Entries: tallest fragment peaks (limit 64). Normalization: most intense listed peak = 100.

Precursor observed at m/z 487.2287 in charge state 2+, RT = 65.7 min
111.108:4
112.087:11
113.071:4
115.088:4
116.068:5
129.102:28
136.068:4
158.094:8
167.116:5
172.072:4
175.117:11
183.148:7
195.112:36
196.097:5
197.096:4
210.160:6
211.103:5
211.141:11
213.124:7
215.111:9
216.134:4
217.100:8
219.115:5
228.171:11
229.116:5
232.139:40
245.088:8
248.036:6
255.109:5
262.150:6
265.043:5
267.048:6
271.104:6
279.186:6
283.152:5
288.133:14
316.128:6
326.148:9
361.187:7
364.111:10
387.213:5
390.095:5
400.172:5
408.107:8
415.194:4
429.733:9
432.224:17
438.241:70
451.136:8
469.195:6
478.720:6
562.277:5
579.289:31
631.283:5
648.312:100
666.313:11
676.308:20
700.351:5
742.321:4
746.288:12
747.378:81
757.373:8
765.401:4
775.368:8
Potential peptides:
1. KVS[Phospho]FAEGR | high, 99%
Elemental formula: C39H65N12O15P
Error: -0.2 ppm
Bond coverage: 6 of 7
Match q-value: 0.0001
Neutral mass: 972.443 Da
Order not fixed by the main ion series: K1-V2
Explained peaks: 112.087: immonium R-17, 158.094: y1-17, 175.117: y1, 210.160: b2-18, 211.141: b2-17, 215.111: y2-17, 219.115: internal-FA, 228.171: b2, 232.139: y2, 361.187: y3, 400.172: b7^2, 415.194: y4-17, 432.224: y4, 438.241: precursor-98^2, 478.720: precursor-17^2, 579.289: y5, 648.312: y6-98, 742.321: b6, 746.288: y6, 747.378: y7-98

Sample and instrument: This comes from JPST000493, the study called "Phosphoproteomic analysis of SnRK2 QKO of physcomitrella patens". Recorded for this sample: organism: Physcomitrella patens. Protein digestion was performed with trypsin. MS used: TripleTOF 5600.